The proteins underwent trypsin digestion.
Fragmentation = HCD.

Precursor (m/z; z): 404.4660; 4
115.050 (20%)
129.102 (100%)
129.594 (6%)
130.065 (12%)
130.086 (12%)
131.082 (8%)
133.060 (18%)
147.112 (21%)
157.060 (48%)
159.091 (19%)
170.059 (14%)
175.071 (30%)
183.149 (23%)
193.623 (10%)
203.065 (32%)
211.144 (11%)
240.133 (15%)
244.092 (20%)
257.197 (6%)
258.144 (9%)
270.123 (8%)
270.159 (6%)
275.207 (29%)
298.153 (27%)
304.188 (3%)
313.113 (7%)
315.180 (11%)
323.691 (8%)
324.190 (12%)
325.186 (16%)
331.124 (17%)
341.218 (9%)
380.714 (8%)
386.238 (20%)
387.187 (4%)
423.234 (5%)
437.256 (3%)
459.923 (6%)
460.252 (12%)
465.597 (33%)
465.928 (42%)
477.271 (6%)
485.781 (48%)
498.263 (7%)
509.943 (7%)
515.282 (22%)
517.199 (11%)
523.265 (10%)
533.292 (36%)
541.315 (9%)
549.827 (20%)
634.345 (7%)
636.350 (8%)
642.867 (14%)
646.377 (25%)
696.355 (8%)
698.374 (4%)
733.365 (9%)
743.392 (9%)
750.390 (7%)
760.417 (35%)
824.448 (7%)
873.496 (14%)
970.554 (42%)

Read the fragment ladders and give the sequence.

Precursor (4+) at m/z 404.4660: neutral mass 1613.835 Da.

y ladder from the C-terminus, baseline water + proton = 19.018:
y1 147.112: +128.094 = K
y2 275.207: +128.095 = K
y4 533.292: +258.085 = tentatively E + E
y5 646.377: +113.085 = L/I
y6 760.417: +114.040 = N
y7 873.496: +113.079 = L/I
y8 970.554: +97.058 = P
From the end of the y ladder to the whole peptide (MH+): 644.29 = a stretch of undetermined residues

Here is the b series, read from the N-terminus and starting from a proton (1.007):
b2 203.065: +202.058 = possibly A + M, or D + S (order not shown)
b3 331.124: +128.059 = Q
b4 517.199: +186.075 = W

Joining the ladders at b 517.199 and y 970.554: 128.10 = K

Result: <gap 202.058>QWKPLNL<gap 258.085>KK, incomplete where a mass is shown. Mass does not tell L from I, so L stands for either.

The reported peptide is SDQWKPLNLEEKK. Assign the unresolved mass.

202.058: SD, 202.059 by calculation
258.085: EE, 258.085 by calculation
Peptide mass: 1613.841 Da (calculated).

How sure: very high
Assignments:
129.102 → y1-H2O+
129.594 → y2-NH3++
130.086 → y1-NH3+
147.112 → y1+
159.091 → W immonium
175.071 → a2+
183.149 → PL-CO internal
193.623 → y3-H2O++
203.065 → b2+
211.144 → PL internal
244.092 → DQ internal
257.197 → y2-H2O+
258.144 → y4-H2O++
275.207 → y2+
313.113 → b3-H2O+
315.180 → y5-NH3++
323.691 → y5++
324.190 → y8+++
325.186 → PLN internal
331.124 → b3+
341.218 → LNL internal
380.714 → y6++
386.238 → y3-H2O+
387.187 → EEK internal
437.256 → y7++
477.271 → y8-NH3++
485.781 → y8++
509.943 → y12+++
515.282 → y4-H2O+
517.199 → b4+
533.292 → y4+
541.315 → y9-NH3++
549.827 → y9++
642.867 → y10++
646.377 → y5+
696.355 → PLNLEE internal
743.392 → y6-NH3+
760.417 → y6+
873.496 → y7+
970.554 → y8+